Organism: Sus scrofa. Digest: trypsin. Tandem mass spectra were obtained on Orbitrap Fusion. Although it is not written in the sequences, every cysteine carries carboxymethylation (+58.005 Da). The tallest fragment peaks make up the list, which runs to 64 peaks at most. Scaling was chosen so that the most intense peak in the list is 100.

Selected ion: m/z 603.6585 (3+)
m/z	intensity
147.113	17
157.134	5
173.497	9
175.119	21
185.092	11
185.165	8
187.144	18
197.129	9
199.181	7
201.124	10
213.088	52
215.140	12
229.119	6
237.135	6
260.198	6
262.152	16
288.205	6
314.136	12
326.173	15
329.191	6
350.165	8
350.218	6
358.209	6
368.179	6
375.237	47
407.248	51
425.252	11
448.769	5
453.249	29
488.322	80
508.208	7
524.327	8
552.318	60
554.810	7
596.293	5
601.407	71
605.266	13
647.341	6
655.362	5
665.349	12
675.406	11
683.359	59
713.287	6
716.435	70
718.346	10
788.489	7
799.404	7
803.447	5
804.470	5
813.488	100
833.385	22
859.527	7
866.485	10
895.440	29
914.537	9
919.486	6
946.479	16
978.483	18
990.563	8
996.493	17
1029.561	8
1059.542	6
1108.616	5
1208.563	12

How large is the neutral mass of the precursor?
Computed: 1807.954 Da. Method: (m/z − 1.00728) × 3.

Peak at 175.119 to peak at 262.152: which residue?
That is a gap of 87.033, so it matches serine (S) (residue mass 87.032).

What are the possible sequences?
{"TTIHVMPDTPDILLSR": 0.99}

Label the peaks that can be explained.
  175.12 y1
  262.15 y2
  375.24 y3
  488.32 y4
  601.41 y5
  716.44 y6
  813.49 y7
  407.25 y7^2
  914.54 y8
  1029.56 y9
  453.25 b4
  552.32 b5
  683.36 b6
  895.44 b8
  996.49 b9
  1208.56 b11
  358.21 y3-NH3
  448.77 y8-H2O^2
  1108.62 y10-H2O
  554.81 y10-H2O^2
  185.09 b2-H2O
  665.35 b6-H2O
  978.48 b9-H2O
  425.25 a4
  655.36 a6
  187.14 internal-TI-CO
  197.13 internal-TI-H2O
  201.12 internal-LS
  213.09 internal-PD
  215.14 internal-TI
  229.12 internal-DI
  237.14 internal-HV
  314.14 internal-PDT
  326.17 internal-PDI
  350.22 internal-IHV
  368.18 internal-HVM

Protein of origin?
Nebulin isoform 3 (A0A481BBQ7), residues 1729 to 1744; the same sequence is also encoded elsewhere (other genes: 30).

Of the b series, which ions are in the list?
b4, b5, b6, b8, b9 and b11.